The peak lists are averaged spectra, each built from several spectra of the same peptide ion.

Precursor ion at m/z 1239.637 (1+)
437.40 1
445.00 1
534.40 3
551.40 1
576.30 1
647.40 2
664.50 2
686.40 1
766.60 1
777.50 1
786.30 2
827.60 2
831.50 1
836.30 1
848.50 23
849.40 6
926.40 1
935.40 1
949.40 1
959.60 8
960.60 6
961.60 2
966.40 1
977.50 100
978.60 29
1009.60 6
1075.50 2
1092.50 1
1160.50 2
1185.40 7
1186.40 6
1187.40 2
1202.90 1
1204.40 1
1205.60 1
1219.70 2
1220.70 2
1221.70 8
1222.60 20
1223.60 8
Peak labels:
ion	m/z
y7	848.50
y8	977.50
y8-H2O	959.60
precursor-H2O	1221.70
precursor-NH3	1222.60
y7+i	849.40
y8-H2O+i	960.60
y8+i	978.60
Interpretation: FDEAIINYVR 0.99
Molecular formula: C57H86N14O17
Calculated mass: 1238.6295 Da
Protein match: Cell shape-determining protein MreB (mreB, P0A9X4)
Stretches of unproven order: F1-D2, A4-R10

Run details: Derived from Escherichia coli. Fragmentation | CID. Fragment m/z values are accurate only to about 0.5.